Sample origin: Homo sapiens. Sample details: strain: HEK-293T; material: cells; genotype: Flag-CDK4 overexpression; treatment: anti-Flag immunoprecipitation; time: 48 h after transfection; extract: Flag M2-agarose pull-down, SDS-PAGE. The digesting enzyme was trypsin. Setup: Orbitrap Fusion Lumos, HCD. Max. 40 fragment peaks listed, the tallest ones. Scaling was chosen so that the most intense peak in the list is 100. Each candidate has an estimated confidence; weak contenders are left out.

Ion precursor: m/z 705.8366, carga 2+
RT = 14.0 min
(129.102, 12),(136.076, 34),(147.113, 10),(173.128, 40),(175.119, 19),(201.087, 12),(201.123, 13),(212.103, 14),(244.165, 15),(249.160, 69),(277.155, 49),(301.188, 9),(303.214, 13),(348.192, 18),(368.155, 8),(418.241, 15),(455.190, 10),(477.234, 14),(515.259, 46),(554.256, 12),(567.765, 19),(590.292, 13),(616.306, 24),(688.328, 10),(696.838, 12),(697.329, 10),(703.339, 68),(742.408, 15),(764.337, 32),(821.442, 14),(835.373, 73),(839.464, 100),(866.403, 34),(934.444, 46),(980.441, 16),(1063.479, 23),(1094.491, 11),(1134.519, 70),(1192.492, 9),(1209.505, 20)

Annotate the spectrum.
y1-H2O = 129.102, immonium Y = 136.076, y1 = 147.113, internal-AE = 201.087, a2 = 249.160, b2 = 277.155, y2 = 303.214, b3 = 348.192, y3 = 418.241, b4 = 477.234, y4-H2O = 515.259, y10 2+ = 567.765, y5 = 590.292, p-H2O 2+ = 696.838, p-NH3 2+ = 697.329, y6 = 764.337, y7 = 835.373, y8 = 934.444, y9 = 1063.479, y10 = 1134.519

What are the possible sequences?
YLAEVAC[Propionamide]GDDRK
Confidence: 90%